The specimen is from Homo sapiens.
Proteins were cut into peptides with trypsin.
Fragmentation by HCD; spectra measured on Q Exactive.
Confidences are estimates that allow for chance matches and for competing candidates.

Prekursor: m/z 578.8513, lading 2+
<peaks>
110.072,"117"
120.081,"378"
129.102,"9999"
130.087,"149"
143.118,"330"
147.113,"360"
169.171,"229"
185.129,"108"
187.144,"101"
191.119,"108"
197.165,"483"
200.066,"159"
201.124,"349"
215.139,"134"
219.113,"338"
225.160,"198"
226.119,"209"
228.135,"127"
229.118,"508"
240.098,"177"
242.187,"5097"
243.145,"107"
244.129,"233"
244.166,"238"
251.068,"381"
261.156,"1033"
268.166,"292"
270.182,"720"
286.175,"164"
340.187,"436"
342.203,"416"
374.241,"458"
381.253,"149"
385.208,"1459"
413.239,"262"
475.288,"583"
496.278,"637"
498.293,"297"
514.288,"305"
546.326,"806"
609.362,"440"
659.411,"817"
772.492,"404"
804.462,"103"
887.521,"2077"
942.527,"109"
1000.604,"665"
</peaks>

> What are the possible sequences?
(+57.02)-VLDIIATINK, probability 0.90

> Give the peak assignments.
129.102 [a1] | 242.187 [a2] | 887.521 [y8] | 385.208 [b3] | 261.156 [y2] | 659.411 [y6] | 546.326 [y5] | 270.182 [b2] | 1000.604 [y9] | 475.288 [y4] | 229.118 [internal LD] | 374.241 [y3] | 342.203 [internal LDI] | 772.492 [y7] | 147.113 [y1] | 201.124 [internal LD-CO] | 498.293 [b4] | 268.166 [internal IAT-H2O] | 413.239 [internal DIIA] | 244.129 [y2-NH3] | 286.175 [internal IAT] | 130.087 [y1-NH3] | 215.139 [internal TI] | 228.135 [internal IN] | 185.129 [internal IA] | 243.145 [y2-H2O] | 187.144 [internal TI-CO]

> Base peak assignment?
m/z 129.102 is identified as a1, representing the first residue (V), charge 1+, minus CO.

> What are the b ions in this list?
b2, b3 and b4.

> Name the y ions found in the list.
y1, y2, y3, y4, y5, y6, y7, y8 and y9.

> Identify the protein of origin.
Beta-hexosaminidase subunit beta (HEXB, P07686), residues 391 to 400.